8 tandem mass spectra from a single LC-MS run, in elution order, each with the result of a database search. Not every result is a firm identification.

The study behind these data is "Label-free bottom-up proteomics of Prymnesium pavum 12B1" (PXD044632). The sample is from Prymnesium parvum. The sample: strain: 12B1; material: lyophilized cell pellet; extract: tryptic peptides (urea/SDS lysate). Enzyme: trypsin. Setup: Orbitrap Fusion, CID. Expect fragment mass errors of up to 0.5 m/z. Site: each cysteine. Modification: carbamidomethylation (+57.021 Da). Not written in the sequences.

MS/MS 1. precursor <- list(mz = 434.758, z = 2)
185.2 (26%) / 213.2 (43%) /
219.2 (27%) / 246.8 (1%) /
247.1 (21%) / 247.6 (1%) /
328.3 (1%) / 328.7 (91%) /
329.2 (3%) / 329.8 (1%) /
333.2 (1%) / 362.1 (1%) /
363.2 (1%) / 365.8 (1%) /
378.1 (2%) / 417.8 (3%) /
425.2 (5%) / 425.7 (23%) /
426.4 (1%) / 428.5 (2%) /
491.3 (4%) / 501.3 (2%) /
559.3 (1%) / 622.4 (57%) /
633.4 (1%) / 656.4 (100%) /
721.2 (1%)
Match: VLPPVSEK (confidence 90%)
Elemental formula: C40H69N9O12 | Calculated mass: 867.5066 Da | Backbone bonds with an ion: 1 of 7
Peak labels:
185.2 (26%) (a(2)) / 213.2 (43%) (b(2)) /
219.2 (27%) (?) / 246.8 (1%) (?) /
247.1 (21%) (?) / 247.6 (1%) (?) /
328.3 (1%) (?) / 328.7 (91%) (y(6)^2) /
329.2 (3%) (?) / 329.8 (1%) (?) /
333.2 (1%) (?) / 362.1 (1%) (?) /
363.2 (1%) (?) / 365.8 (1%) (?) /
378.1 (2%) (?) / 417.8 (3%) (?) /
425.2 (5%) (?) / 425.7 (23%) (prec-18^2) /
426.4 (1%) (?) / 428.5 (2%) (?) /
491.3 (4%) (?) / 501.3 (2%) (?) /
559.3 (1%) (?) / 622.4 (57%) (?) /
633.4 (1%) (?) / 656.4 (100%) (y(6)) /
721.2 (1%) (?)

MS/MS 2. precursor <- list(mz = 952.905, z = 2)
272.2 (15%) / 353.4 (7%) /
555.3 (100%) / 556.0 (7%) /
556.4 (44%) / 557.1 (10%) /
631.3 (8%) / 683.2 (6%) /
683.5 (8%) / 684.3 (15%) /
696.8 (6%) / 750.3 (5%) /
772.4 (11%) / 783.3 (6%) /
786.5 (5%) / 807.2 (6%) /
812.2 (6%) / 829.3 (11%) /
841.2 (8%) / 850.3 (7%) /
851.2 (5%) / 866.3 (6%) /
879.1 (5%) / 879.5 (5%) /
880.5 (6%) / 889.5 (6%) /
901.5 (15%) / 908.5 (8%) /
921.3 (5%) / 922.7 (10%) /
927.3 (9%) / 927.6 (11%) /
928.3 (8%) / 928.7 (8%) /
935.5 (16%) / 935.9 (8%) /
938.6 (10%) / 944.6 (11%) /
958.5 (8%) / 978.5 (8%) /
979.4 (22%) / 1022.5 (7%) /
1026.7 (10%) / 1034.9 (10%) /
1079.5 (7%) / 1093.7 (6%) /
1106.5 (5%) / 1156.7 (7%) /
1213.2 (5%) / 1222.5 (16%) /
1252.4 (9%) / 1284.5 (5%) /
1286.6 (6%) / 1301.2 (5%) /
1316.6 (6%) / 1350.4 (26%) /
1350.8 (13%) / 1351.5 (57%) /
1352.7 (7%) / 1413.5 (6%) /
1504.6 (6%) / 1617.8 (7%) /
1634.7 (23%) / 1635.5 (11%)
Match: GYAAEEEEVDEQPGEPR (confidence 99%)
Elemental formula: C79H117N21O34 | Calculated mass: 1903.8072 Da | Backbone bonds with an ion: 10 of 16
Peak labels:
272.2 (15%) (y(2)) / 353.4 (7%) (?) /
555.3 (100%) (y(5)) / 556.0 (7%) (?) /
556.4 (44%) (?) / 557.1 (10%) (?) /
631.3 (8%) (?) / 683.2 (6%) (?) /
683.5 (8%) (y(6)) / 684.3 (15%) (?) /
696.8 (6%) (?) / 750.3 (5%) (b(7)) /
772.4 (11%) (?) / 783.3 (6%) (?) /
786.5 (5%) (?) / 807.2 (6%) (?) /
812.2 (6%) (?) / 829.3 (11%) (?) /
841.2 (8%) (?) / 850.3 (7%) (?) /
851.2 (5%) (?) / 866.3 (6%) (?) /
879.1 (5%) (?) / 879.5 (5%) (b(8)) /
880.5 (6%) (?) / 889.5 (6%) (?) /
901.5 (15%) (?) / 908.5 (8%) (?) /
921.3 (5%) (?) / 922.7 (10%) (?) /
927.3 (9%) (?) / 927.6 (11%) (y(8)) /
928.3 (8%) (?) / 928.7 (8%) (?) /
935.5 (16%) (?) / 935.9 (8%) (?) /
938.6 (10%) (?) / 944.6 (11%) (?) /
958.5 (8%) (?) / 978.5 (8%) (b(9)) /
979.4 (22%) (?) / 1022.5 (7%) (?) /
1026.7 (10%) (y(9)) / 1034.9 (10%) (?) /
1079.5 (7%) (?) / 1093.7 (6%) (b(10)) /
1106.5 (5%) (?) / 1156.7 (7%) (?) /
1213.2 (5%) (?) / 1222.5 (16%) (b(11)) /
1252.4 (9%) (?) / 1284.5 (5%) (y(11)) /
1286.6 (6%) (?) / 1301.2 (5%) (?) /
1316.6 (6%) (?) / 1350.4 (26%) (b(12)) /
1350.8 (13%) (?) / 1351.5 (57%) (?) /
1352.7 (7%) (?) / 1413.5 (6%) (y(12)) /
1504.6 (6%) (b(14)) / 1617.8 (7%) (?) /
1634.7 (23%) (?) / 1635.5 (11%) (?)

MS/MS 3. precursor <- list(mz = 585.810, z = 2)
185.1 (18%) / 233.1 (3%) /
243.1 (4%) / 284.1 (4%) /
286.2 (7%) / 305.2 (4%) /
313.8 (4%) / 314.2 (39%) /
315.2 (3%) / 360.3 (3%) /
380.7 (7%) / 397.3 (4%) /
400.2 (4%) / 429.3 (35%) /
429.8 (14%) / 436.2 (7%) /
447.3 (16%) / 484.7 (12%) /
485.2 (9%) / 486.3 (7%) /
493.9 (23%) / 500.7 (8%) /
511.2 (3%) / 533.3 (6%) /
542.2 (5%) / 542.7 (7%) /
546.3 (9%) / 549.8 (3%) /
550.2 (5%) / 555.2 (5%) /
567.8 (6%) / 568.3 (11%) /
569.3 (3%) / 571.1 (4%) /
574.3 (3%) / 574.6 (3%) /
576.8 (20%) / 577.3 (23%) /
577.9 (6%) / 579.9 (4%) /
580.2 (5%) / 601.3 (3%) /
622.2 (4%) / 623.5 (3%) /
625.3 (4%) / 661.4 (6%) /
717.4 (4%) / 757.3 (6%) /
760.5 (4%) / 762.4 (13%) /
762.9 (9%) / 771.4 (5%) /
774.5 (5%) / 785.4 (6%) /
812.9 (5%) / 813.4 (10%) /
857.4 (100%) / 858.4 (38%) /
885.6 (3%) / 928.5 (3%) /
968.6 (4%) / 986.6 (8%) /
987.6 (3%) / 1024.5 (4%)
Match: LAEPPINMTGK (confidence 99%)
Elemental formula: C51H87N13O16S | Calculated mass: 1169.6114 Da | Backbone bonds with an ion: 7 of 10
Peak labels:
185.1 (18%) (b(2)) / 233.1 (3%) (?) /
243.1 (4%) (?) / 284.1 (4%) (?) /
286.2 (7%) (a(3)) / 305.2 (4%) (y(3)) /
313.8 (4%) (?) / 314.2 (39%) (b(3)) /
315.2 (3%) (?) / 360.3 (3%) (?) /
380.7 (7%) (y(7)^2) / 397.3 (4%) (?) /
400.2 (4%) (?) / 429.3 (35%) (y(8)^2) /
429.8 (14%) (?) / 436.2 (7%) (y(4)) /
447.3 (16%) (?) / 484.7 (12%) (?) /
485.2 (9%) (?) / 486.3 (7%) (?) /
493.9 (23%) (y(9)^2) / 500.7 (8%) (?) /
511.2 (3%) (?) / 533.3 (6%) (y(5)-17) /
542.2 (5%) (?) / 542.7 (7%) (?) /
546.3 (9%) (?) / 549.8 (3%) (?) /
550.2 (5%) (y(5)) / 555.2 (5%) (?) /
567.8 (6%) (?) / 568.3 (11%) (?) /
569.3 (3%) (?) / 571.1 (4%) (?) /
574.3 (3%) (?) / 574.6 (3%) (?) /
576.8 (20%) (prec-18^2) / 577.3 (23%) (?) /
577.9 (6%) (?) / 579.9 (4%) (?) /
580.2 (5%) (?) / 601.3 (3%) (?) /
622.2 (4%) (?) / 623.5 (3%) (?) /
625.3 (4%) (?) / 661.4 (6%) (?) /
717.4 (4%) (b(7)-18) / 757.3 (6%) (?) /
760.5 (4%) (y(7)) / 762.4 (13%) (?) /
762.9 (9%) (?) / 771.4 (5%) (?) /
774.5 (5%) (?) / 785.4 (6%) (?) /
812.9 (5%) (?) / 813.4 (10%) (?) /
857.4 (100%) (y(8)) / 858.4 (38%) (y(8) isotope) /
885.6 (3%) (?) / 928.5 (3%) (?) /
968.6 (4%) (?) / 986.6 (8%) (y(9)) /
987.6 (3%) (y(9) isotope) / 1024.5 (4%) (b(10))

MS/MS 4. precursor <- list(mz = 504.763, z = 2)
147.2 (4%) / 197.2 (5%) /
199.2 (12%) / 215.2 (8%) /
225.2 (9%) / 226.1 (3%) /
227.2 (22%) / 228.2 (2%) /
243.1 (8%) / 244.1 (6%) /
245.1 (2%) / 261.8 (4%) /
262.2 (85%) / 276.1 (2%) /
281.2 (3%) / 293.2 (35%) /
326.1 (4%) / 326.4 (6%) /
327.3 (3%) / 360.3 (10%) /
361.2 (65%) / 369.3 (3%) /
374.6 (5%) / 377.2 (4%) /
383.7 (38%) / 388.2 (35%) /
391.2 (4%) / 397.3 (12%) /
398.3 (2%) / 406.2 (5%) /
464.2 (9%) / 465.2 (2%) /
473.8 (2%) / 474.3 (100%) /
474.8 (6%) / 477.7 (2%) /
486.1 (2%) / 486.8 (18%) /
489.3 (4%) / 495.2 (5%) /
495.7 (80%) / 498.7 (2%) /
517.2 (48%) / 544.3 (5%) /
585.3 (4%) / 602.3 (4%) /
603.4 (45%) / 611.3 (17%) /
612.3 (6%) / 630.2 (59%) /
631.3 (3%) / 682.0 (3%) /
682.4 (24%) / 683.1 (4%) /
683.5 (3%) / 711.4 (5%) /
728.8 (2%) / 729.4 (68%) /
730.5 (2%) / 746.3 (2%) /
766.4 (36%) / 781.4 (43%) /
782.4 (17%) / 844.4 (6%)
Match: ELYELVDK (confidence 99%)
Elemental formula: C46H73N9O16 | Calculated mass: 1007.5175 Da | Backbone bonds with an ion: 6 of 7
Peak labels:
147.2 (4%) (y(1)) / 197.2 (5%) (?) /
199.2 (12%) (?) / 215.2 (8%) (a(2)) /
225.2 (9%) (b(2)-18) / 226.1 (3%) (?) /
227.2 (22%) (?) / 228.2 (2%) (?) /
243.1 (8%) (b(2)) / 244.1 (6%) (?) /
245.1 (2%) (?) / 261.8 (4%) (?) /
262.2 (85%) (y(2)) / 276.1 (2%) (?) /
281.2 (3%) (?) / 293.2 (35%) (?) /
326.1 (4%) (?) / 326.4 (6%) (?) /
327.3 (3%) (?) / 360.3 (10%) (?) /
361.2 (65%) (y(3)) / 369.3 (3%) (?) /
374.6 (5%) (?) / 377.2 (4%) (?) /
383.7 (38%) (y(6)^2) / 388.2 (35%) (b(3)-18) /
391.2 (4%) (?) / 397.3 (12%) (?) /
398.3 (2%) (?) / 406.2 (5%) (b(3)) /
464.2 (9%) (?) / 465.2 (2%) (?) /
473.8 (2%) (?) / 474.3 (100%) (y(4)) /
474.8 (6%) (?) / 477.7 (2%) (?) /
486.1 (2%) (?) / 486.8 (18%) (?) /
489.3 (4%) (?) / 495.2 (5%) (?) /
495.7 (80%) (prec-18^2) / 498.7 (2%) (?) /
517.2 (48%) (b(4)-18) / 544.3 (5%) (?) /
585.3 (4%) (y(5)-18) / 602.3 (4%) (?) /
603.4 (45%) (y(5)) / 611.3 (17%) (?) /
612.3 (6%) (?) / 630.2 (59%) (?) /
631.3 (3%) (?) / 682.0 (3%) (?) /
682.4 (24%) (?) / 683.1 (4%) (?) /
683.5 (3%) (?) / 711.4 (5%) (?) /
728.8 (2%) (?) / 729.4 (68%) (b(6)-18) /
730.5 (2%) (b(6)-18 isotope) / 746.3 (2%) (?) /
766.4 (36%) (y(6)) / 781.4 (43%) (?) /
782.4 (17%) (?) / 844.4 (6%) (b(7)-18)

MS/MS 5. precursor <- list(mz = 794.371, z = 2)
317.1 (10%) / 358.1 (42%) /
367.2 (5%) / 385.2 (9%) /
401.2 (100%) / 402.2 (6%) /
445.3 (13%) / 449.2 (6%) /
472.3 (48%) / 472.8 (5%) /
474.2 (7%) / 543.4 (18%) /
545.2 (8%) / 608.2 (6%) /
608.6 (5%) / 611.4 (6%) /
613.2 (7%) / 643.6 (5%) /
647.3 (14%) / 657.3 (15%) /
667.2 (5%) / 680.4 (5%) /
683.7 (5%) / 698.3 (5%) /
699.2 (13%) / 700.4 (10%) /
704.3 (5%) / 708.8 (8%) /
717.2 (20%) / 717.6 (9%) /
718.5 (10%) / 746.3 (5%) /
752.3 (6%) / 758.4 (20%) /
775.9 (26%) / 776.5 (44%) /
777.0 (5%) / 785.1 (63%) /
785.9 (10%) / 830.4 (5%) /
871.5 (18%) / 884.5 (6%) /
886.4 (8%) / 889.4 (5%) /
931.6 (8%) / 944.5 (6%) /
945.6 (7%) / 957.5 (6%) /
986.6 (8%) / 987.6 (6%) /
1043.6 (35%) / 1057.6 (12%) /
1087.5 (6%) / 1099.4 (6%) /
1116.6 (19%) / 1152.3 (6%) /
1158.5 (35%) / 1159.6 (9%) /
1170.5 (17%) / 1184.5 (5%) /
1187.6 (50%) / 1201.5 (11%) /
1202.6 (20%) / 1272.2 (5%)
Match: MNALDGDLTNAAPER (confidence 99%)
Elemental formula: C64H106N20O25S | Calculated mass: 1586.7359 Da | Backbone bonds with an ion: 10 of 14
Peak labels:
317.1 (10%) (b(3)) / 358.1 (42%) (?) /
367.2 (5%) (?) / 385.2 (9%) (?) /
401.2 (100%) (y(3)) / 402.2 (6%) (?) /
445.3 (13%) (?) / 449.2 (6%) (?) /
472.3 (48%) (y(4)) / 472.8 (5%) (?) /
474.2 (7%) (?) / 543.4 (18%) (y(5)) /
545.2 (8%) (b(5)) / 608.2 (6%) (?) /
608.6 (5%) (?) / 611.4 (6%) (?) /
613.2 (7%) (?) / 643.6 (5%) (?) /
647.3 (14%) (?) / 657.3 (15%) (y(6)) /
667.2 (5%) (?) / 680.4 (5%) (?) /
683.7 (5%) (?) / 698.3 (5%) (?) /
699.2 (13%) (b(7)-18) / 700.4 (10%) (?) /
704.3 (5%) (?) / 708.8 (8%) (?) /
717.2 (20%) (?) / 717.6 (9%) (?) /
718.5 (10%) (?) / 746.3 (5%) (?) /
752.3 (6%) (?) / 758.4 (20%) (y(7)) /
775.9 (26%) (?) / 776.5 (44%) (?) /
777.0 (5%) (?) / 785.1 (63%) (prec-18^2) /
785.9 (10%) (?) / 830.4 (5%) (b(8)) /
871.5 (18%) (y(8)) / 884.5 (6%) (?) /
886.4 (8%) (?) / 889.4 (5%) (?) /
931.6 (8%) (?) / 944.5 (6%) (?) /
945.6 (7%) (?) / 957.5 (6%) (?) /
986.6 (8%) (y(9)) / 987.6 (6%) (y(9) isotope) /
1043.6 (35%) (y(10)) / 1057.6 (12%) (?) /
1087.5 (6%) (?) / 1099.4 (6%) (?) /
1116.6 (19%) (b(11)) / 1152.3 (6%) (?) /
1158.5 (35%) (y(11)) / 1159.6 (9%) (y(11) isotope) /
1170.5 (17%) (b(12)-17) / 1184.5 (5%) (?) /
1187.6 (50%) (b(12)) / 1201.5 (11%) (?) /
1202.6 (20%) (?) / 1272.2 (5%) (?)

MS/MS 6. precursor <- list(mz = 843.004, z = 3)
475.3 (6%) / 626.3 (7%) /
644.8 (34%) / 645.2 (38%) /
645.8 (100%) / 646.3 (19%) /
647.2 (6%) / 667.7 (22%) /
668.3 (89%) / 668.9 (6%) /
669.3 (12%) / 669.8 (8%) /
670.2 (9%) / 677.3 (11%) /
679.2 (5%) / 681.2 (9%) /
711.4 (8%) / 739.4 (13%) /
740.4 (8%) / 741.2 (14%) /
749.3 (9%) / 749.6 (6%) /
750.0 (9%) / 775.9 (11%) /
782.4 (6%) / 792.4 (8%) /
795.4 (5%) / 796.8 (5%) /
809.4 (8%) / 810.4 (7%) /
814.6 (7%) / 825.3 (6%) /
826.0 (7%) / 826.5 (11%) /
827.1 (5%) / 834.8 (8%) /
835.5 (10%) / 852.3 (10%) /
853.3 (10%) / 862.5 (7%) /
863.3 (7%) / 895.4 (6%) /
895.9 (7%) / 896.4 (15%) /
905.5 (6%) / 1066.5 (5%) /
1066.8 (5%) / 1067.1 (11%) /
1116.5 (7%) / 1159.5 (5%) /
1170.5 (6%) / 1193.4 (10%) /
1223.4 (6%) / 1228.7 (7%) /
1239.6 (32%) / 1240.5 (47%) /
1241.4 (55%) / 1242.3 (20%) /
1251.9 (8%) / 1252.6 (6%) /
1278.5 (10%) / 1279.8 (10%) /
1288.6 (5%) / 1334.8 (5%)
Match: GQEM(+15.99)CDHYMAPPNQLAMACMR (confidence 75%); GQEMCDHYM(+15.99)APPNQLAMACMR (confidence 15%)
Localization is not certain.
Peak labels for the first candidate:
475.3 (6%) (?) / 626.3 (7%) (?) /
644.8 (34%) (?) / 645.2 (38%) (y(11)^2) /
645.8 (100%) (?) / 646.3 (19%) (?) /
647.2 (6%) (?) / 667.7 (22%) (?) /
668.3 (89%) (y(5)) / 668.9 (6%) (?) /
669.3 (12%) (?) / 669.8 (8%) (?) /
670.2 (9%) (?) / 677.3 (11%) (?) /
679.2 (5%) (?) / 681.2 (9%) (?) /
711.4 (8%) (?) / 739.4 (13%) (y(6)) /
740.4 (8%) (?) / 741.2 (14%) (?) /
749.3 (9%) (?) / 749.6 (6%) (?) /
750.0 (9%) (?) / 775.9 (11%) (?) /
782.4 (6%) (?) / 792.4 (8%) (?) /
795.4 (5%) (?) / 796.8 (5%) (?) /
809.4 (8%) (?) / 810.4 (7%) (?) /
814.6 (7%) (?) / 825.3 (6%) (?) /
826.0 (7%) (?) / 826.5 (11%) (?) /
827.1 (5%) (?) / 834.8 (8%) (?) /
835.5 (10%) (y(7)-17) / 852.3 (10%) (y(7)) /
853.3 (10%) (?) / 862.5 (7%) (?) /
863.3 (7%) (?) / 895.4 (6%) (?) /
895.9 (7%) (?) / 896.4 (15%) (y(15)^2) /
905.5 (6%) (?) / 1066.5 (5%) (?) /
1066.8 (5%) (?) / 1067.1 (11%) (?) /
1116.5 (7%) (?) / 1159.5 (5%) (?) /
1170.5 (6%) (?) / 1193.4 (10%) (?) /
1223.4 (6%) (?) / 1228.7 (7%) (?) /
1239.6 (32%) (b(10)) / 1240.5 (47%) (?) /
1241.4 (55%) (?) / 1242.3 (20%) (?) /
1251.9 (8%) (?) / 1252.6 (6%) (?) /
1278.5 (10%) (?) / 1279.8 (10%) (?) /
1288.6 (5%) (y(11)) / 1334.8 (5%) (?)

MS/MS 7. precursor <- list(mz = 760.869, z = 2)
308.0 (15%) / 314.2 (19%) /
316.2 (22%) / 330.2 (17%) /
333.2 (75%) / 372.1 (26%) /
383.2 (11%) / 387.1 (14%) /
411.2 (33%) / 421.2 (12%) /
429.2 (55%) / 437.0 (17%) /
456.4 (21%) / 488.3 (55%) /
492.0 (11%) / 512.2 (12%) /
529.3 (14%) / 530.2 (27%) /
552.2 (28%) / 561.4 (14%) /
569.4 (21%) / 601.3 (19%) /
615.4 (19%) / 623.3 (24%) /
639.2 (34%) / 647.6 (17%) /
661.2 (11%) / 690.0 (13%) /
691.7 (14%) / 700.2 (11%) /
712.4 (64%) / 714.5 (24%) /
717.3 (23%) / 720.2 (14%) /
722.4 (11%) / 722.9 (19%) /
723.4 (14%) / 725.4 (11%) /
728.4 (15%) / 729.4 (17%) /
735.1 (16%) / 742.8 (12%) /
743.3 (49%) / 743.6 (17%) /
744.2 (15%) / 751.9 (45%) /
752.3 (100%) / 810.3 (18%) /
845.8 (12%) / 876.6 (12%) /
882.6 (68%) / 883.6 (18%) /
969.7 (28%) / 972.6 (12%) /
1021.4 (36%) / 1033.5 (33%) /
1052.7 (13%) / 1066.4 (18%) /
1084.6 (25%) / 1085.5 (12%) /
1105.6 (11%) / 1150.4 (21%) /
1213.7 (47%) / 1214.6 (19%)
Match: FCEDSPALLGVGGAK (confidence 99%)
Elemental formula: C66H105N17O22S | Calculated mass: 1519.7341 Da | Backbone bonds with an ion: 7 of 14
Peak labels:
308.0 (15%) (b(2)) / 314.2 (19%) (y(4)-18) /
316.2 (22%) (?) / 330.2 (17%) (?) /
333.2 (75%) (?) / 372.1 (26%) (?) /
383.2 (11%) (?) / 387.1 (14%) (?) /
411.2 (33%) (?) / 421.2 (12%) (?) /
429.2 (55%) (?) / 437.0 (17%) (b(3)) /
456.4 (21%) (?) / 488.3 (55%) (y(6)) /
492.0 (11%) (?) / 512.2 (12%) (?) /
529.3 (14%) (?) / 530.2 (27%) (?) /
552.2 (28%) (b(4)) / 561.4 (14%) (?) /
569.4 (21%) (?) / 601.3 (19%) (y(7)) /
615.4 (19%) (?) / 623.3 (24%) (?) /
639.2 (34%) (b(5)) / 647.6 (17%) (?) /
661.2 (11%) (?) / 690.0 (13%) (?) /
691.7 (14%) (?) / 700.2 (11%) (?) /
712.4 (64%) (?) / 714.5 (24%) (y(8)) /
717.3 (23%) (?) / 720.2 (14%) (?) /
722.4 (11%) (?) / 722.9 (19%) (?) /
723.4 (14%) (?) / 725.4 (11%) (?) /
728.4 (15%) (?) / 729.4 (17%) (?) /
735.1 (16%) (?) / 742.8 (12%) (?) /
743.3 (49%) (?) / 743.6 (17%) (?) /
744.2 (15%) (?) / 751.9 (45%) (?) /
752.3 (100%) (prec-18^2) / 810.3 (18%) (?) /
845.8 (12%) (?) / 876.6 (12%) (?) /
882.6 (68%) (y(10)) / 883.6 (18%) (y(10) isotope) /
969.7 (28%) (y(11)) / 972.6 (12%) (?) /
1021.4 (36%) (?) / 1033.5 (33%) (b(9)) /
1052.7 (13%) (?) / 1066.4 (18%) (?) /
1084.6 (25%) (y(12)) / 1085.5 (12%) (y(12) isotope) /
1105.6 (11%) (?) / 1150.4 (21%) (?) /
1213.7 (47%) (y(13)) / 1214.6 (19%) (y(13) isotope)

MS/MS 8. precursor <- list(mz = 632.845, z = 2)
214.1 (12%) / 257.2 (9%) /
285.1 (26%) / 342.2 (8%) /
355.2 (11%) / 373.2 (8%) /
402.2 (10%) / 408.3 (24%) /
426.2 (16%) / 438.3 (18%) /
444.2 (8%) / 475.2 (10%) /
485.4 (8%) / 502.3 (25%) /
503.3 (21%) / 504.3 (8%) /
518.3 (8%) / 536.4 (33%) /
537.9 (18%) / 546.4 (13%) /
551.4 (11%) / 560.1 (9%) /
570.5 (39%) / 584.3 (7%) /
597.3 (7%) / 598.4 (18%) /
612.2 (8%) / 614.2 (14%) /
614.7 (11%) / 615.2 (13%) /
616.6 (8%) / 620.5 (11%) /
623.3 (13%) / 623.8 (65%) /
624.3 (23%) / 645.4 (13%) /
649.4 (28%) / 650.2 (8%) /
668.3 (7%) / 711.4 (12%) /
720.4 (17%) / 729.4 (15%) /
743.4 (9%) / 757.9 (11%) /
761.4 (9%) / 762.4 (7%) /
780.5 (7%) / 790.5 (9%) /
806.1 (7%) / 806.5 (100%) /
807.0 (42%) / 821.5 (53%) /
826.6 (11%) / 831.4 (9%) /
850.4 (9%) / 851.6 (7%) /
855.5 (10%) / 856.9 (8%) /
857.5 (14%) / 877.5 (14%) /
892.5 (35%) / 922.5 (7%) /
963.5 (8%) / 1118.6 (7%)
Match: ATSIATALQNFK (confidence 99%)
Elemental formula: C56H93N15O18 | Calculated mass: 1263.6823 Da | Backbone bonds with an ion: 8 of 11
Peak labels:
214.1 (12%) (?) / 257.2 (9%) (?) /
285.1 (26%) (?) / 342.2 (8%) (?) /
355.2 (11%) (b(4)-18) / 373.2 (8%) (b(4)) /
402.2 (10%) (?) / 408.3 (24%) (y(3)) /
426.2 (16%) (b(5)-18) / 438.3 (18%) (?) /
444.2 (8%) (b(5)) / 475.2 (10%) (?) /
485.4 (8%) (?) / 502.3 (25%) (?) /
503.3 (21%) (?) / 504.3 (8%) (?) /
518.3 (8%) (y(4)-18) / 536.4 (33%) (y(4)) /
537.9 (18%) (?) / 546.4 (13%) (?) /
551.4 (11%) (?) / 560.1 (9%) (?) /
570.5 (39%) (?) / 584.3 (7%) (?) /
597.3 (7%) (y(11)^2) / 598.4 (18%) (b(7)-18) /
612.2 (8%) (?) / 614.2 (14%) (?) /
614.7 (11%) (?) / 615.2 (13%) (?) /
616.6 (8%) (?) / 620.5 (11%) (?) /
623.3 (13%) (?) / 623.8 (65%) (prec-18^2) /
624.3 (23%) (?) / 645.4 (13%) (?) /
649.4 (28%) (y(5)) / 650.2 (8%) (?) /
668.3 (7%) (?) / 711.4 (12%) (b(8)-18) /
720.4 (17%) (y(6)) / 729.4 (15%) (b(8)) /
743.4 (9%) (?) / 757.9 (11%) (?) /
761.4 (9%) (?) / 762.4 (7%) (?) /
780.5 (7%) (?) / 790.5 (9%) (?) /
806.1 (7%) (?) / 806.5 (100%) (?) /
807.0 (42%) (?) / 821.5 (53%) (y(7)) /
826.6 (11%) (?) / 831.4 (9%) (?) /
850.4 (9%) (?) / 851.6 (7%) (?) /
855.5 (10%) (?) / 856.9 (8%) (?) /
857.5 (14%) (b(9)) / 877.5 (14%) (?) /
892.5 (35%) (y(8)) / 922.5 (7%) (?) /
963.5 (8%) (?) / 1118.6 (7%) (b(11))